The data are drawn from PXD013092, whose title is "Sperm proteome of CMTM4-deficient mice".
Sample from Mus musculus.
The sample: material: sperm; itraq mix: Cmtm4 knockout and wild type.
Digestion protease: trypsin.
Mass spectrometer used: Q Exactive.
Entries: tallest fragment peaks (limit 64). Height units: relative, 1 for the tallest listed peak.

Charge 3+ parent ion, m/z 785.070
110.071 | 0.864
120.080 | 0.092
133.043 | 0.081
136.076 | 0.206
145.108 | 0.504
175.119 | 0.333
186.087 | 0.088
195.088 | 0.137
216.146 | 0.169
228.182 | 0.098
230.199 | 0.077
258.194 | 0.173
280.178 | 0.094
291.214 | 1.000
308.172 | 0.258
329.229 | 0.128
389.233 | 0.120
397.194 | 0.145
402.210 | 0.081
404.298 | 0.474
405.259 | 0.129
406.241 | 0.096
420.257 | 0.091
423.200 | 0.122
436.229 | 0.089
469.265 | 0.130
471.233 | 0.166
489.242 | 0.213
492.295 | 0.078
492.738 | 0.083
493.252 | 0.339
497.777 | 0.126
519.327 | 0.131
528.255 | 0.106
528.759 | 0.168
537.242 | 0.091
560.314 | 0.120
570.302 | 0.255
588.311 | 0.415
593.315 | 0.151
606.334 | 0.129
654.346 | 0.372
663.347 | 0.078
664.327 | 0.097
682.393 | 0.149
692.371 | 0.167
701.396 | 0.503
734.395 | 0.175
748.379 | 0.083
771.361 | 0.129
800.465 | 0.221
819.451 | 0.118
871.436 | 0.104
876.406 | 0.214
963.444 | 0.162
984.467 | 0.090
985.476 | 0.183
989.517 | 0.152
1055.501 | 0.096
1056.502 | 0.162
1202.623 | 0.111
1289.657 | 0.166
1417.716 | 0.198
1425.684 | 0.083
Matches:
1. (+144.10)-AIYNQHNLYC(+57.02)IHYDLK(+144.10)	99%
Modified residues: an iTRAQ 4-plex tag on the N-terminus, carbamidomethylation on C10 and an iTRAQ 4-plex tag on K16; Monoisotopic mass: 2352.1929 Da; Intensity explained: 39%; Backbone bonds with an ion: 12 of 15; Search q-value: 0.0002; Taxon: Mus musculus
Fragment annotation: y1 291.214; y2 404.298; y3 519.327; y4 682.393; y5 819.451; b1 216.146; b2 329.229; b3 492.295; b4 606.334; b5 734.395; b6 2+ 436.229; b7 2+ 493.252; internal-HNLY 528.255; immonium H 110.071; immonium C(cam) 133.043; immonium Y 136.076; whole tag 145.108